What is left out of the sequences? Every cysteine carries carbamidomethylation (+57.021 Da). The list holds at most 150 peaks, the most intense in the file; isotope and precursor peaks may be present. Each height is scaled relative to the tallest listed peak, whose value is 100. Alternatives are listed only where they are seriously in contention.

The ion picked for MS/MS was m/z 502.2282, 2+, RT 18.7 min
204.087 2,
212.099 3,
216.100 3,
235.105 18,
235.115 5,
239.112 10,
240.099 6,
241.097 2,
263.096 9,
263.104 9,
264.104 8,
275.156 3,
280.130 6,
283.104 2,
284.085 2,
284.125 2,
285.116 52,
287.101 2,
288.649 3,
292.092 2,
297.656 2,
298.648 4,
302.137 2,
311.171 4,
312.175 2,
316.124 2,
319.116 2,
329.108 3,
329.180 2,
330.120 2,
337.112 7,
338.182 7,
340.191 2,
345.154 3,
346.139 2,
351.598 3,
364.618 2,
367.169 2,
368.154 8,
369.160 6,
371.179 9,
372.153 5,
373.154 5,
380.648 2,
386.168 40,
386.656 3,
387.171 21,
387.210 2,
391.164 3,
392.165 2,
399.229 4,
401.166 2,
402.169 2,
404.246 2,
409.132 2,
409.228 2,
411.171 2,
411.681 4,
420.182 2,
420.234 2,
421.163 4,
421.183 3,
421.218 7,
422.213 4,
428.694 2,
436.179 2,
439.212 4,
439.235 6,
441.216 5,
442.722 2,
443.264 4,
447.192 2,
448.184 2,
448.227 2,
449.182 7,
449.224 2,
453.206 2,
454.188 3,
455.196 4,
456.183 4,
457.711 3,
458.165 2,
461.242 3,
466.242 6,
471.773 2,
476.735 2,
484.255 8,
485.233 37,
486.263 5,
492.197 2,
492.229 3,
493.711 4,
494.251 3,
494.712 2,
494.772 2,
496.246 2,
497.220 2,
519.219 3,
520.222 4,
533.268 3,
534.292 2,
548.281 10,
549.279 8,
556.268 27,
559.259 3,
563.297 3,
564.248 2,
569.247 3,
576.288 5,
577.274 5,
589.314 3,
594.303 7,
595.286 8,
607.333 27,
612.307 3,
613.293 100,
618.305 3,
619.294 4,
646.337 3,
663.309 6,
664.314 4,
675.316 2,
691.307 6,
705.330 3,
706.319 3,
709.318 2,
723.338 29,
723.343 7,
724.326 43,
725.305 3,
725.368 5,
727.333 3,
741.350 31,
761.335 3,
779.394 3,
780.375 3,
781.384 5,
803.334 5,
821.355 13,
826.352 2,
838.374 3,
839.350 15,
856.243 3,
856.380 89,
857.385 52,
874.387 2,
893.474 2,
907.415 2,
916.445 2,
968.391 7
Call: FDQGAVTHE (99%)
Elemental formula: C43H62N12O16
Calculated mass: 1002.4407 Da
Cleavages seen: 7 of 8
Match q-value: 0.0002
From protein: TonB-dependent outer membrane channel HutA (hutA, A0A0H3CA06)
Position in protein: 375-383
Species: Caulobacter vibrioides
Specificity: one end was not made by the enzyme
Stretches of unproven order: F1-D2
Fragment matches: 235.105 (a2); 239.112 (internal-TH); 263.104 (b2); 285.116 (y2); 329.180 (internal-GAVT); 338.182 (internal-VTH); 368.154 (y3-H2O); 371.179 (y7++); 372.153 (internal-DQGA); 373.154 (b3-H2O); 386.168 (y3); 387.171 (y3 M+1); 391.164 (b3); 420.182 (b8-NH3++); 428.694 (b8++); 448.184 (b4); 485.233 (y4); 493.711 (precursor-NH3++); 519.219 (b5); 556.268 (y5); 595.286 (y6-H2O); 613.293 (y6); 723.343 (y7-H2O); 724.326 (y7-NH3); 741.350 (y7); 838.374 (b8-H2O); 839.350 (y8-NH3); 856.380 (b8); 857.385 (b8 M+1)

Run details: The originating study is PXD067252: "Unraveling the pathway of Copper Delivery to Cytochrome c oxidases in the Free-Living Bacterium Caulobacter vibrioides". The sample was taken from Caulobacter vibrioides NA1000. Sample conditions: strain: NA1000; material: whole cells. The protein sample was treated with trypsin for digestion. Spectra from timsTOF Pro.